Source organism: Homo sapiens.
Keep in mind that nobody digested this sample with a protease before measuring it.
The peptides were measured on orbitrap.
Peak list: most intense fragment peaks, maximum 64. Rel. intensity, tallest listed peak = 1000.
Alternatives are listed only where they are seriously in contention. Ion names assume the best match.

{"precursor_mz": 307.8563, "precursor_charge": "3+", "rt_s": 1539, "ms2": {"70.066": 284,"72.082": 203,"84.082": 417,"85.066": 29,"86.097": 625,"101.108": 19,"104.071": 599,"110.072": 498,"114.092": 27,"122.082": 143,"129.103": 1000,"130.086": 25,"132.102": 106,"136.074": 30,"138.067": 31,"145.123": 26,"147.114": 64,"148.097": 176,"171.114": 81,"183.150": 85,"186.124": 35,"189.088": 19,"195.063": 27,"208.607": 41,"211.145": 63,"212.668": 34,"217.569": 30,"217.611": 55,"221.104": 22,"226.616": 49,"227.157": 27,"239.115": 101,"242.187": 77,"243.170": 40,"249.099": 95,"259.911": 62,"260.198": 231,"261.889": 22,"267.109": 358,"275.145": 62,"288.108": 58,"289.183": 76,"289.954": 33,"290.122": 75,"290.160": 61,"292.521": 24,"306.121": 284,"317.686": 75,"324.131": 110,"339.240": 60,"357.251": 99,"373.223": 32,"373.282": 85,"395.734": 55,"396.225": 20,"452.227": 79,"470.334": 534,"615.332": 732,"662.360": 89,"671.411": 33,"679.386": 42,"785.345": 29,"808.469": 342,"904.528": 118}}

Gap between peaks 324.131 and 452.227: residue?
For a gap of 128.096, the match is lysine (K), with residue mass 128.095.

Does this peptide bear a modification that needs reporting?
No.

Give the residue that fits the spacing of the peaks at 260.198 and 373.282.
A difference of 113.084 is observed; it matches leucine or isoleucine (L/I), residue mass 113.084.

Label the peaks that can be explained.
132.10 = y1 +L | 260.20 = y2 +K | 373.28 = y3 +L | 470.33 = y4 +P | 267.11 = b2 +HE | 324.13 = b3 +G | 452.23 = b4 +K | 226.62 = b4^2 | 275.15 = b5^2 +P | 662.36 = b6 +L | 395.73 = b7^2 +K | 114.09 = y1-18 | 242.19 = y2-18 | 243.17 = y2-17 | 227.16 = y4-17^2 | 249.10 = b2-18 | 306.12 = b3-18 | 217.61 = b4-18^2 | 239.12 = a2 | 183.15 = internal PL-28 | 186.12 = internal GK | 211.15 = internal PL | 339.24 = internal KPL | 70.07 = imm P | 84.08 = imm K-17 | 86.10 = imm L/I | 101.11 = imm K | 110.07 = imm H

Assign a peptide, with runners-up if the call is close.
1) HEGKPLKL	0.99

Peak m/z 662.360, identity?
m/z 662.360 is b6: the first 6 residues (HEGKPL), charge 1+.

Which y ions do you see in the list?
y1, y2, y3 and y4.